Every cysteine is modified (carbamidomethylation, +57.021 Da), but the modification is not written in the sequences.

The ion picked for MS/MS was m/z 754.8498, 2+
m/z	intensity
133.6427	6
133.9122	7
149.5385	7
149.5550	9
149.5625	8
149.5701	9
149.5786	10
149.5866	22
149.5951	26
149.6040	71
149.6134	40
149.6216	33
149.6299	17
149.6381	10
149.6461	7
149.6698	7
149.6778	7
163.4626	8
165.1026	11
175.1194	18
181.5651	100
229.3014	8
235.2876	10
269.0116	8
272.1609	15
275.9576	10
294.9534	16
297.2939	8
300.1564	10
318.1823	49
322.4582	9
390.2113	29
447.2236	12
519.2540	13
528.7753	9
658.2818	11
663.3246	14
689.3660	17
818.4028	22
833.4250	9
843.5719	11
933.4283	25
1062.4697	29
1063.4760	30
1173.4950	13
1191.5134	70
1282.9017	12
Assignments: 1191.5134 -> y_9 | 318.1823 -> b_2 | 1063.4760 -> y_8 isotope | 1062.4697 -> y_8 | 390.2113 -> y_3 | 933.4283 -> y_7 | 818.4028 -> y_6 | 175.1194 -> y_1 | 689.3660 -> y_5 | 519.2540 -> y_4 | 1173.4950 -> y_9-H2O | 447.2236 -> b_3
Call: FK(+42.01)EEDEK(+42.01)ESQR
Probability correct: 90%
Elemental formula: C63H97N17O26; Theoretical neutral mass: 1507.6791 Da; Error: +4.0 ppm; Matched intensity: 36%; Backbone bonds with an ion: 8 of 10; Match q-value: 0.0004

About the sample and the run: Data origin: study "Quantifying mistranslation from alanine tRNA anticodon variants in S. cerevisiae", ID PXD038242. Material from Saccharomyces cerevisiae was analysed. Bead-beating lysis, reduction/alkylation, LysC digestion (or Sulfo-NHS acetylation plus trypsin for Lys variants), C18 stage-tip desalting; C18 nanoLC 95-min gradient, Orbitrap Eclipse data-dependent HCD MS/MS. Recorded for this sample: material: cells; medium: medium lacking leucine and uracil. Protein digestion was performed with trypsin. Tandem mass spectra were obtained on Orbitrap Eclipse by means of HCD fragmentation.